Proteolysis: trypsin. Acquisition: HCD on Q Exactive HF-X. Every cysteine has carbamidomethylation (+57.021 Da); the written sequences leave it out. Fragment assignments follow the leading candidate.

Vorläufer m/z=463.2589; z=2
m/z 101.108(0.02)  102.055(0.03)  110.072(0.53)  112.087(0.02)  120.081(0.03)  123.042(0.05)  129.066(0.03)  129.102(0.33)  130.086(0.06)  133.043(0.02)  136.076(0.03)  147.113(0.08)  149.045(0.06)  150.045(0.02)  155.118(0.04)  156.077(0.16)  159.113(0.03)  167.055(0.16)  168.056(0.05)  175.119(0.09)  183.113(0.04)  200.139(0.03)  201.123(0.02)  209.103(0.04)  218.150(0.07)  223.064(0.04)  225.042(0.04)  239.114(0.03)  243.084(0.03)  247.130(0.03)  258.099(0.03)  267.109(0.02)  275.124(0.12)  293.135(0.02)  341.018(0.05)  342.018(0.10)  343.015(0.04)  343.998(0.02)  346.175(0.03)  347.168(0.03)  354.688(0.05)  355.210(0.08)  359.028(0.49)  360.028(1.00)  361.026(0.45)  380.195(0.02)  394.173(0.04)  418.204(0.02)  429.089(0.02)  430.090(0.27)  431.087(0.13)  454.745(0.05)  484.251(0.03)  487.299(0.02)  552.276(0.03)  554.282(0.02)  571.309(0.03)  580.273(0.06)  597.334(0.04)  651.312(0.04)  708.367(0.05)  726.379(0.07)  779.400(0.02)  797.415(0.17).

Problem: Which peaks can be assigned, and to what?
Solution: {"y1 +K": 147.11, "y5": 597.33, "y6 +E": 726.38, "y7 +A": 797.42, "b2 +KA": 200.14, "b7": 779.40, "y1-H2O": 129.10, "y1-NH3": 130.09, "y6-H2O": 708.37, "y6-H2O++": 354.69, "b2-NH3": 183.11, "a1": 101.11, "prec-NH3++": 454.75, "imm. E": 102.06, "imm. H": 110.07}

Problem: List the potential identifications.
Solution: KAEEAHLK, 0.95

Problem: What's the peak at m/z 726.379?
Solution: The m/z 726.379 peak is y6, meaning the last 6 residues (EEAHLK), charge 1+.

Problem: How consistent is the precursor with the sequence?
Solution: That is an error of +0.4 ppm, since the calculated m/z is 463.2587.

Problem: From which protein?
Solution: Suppressor of RPS4-RLD 1 (SRFR1, F4JS25), residues 451 to 458 (shared; other genes: 4).

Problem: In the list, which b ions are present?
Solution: b2 and b7.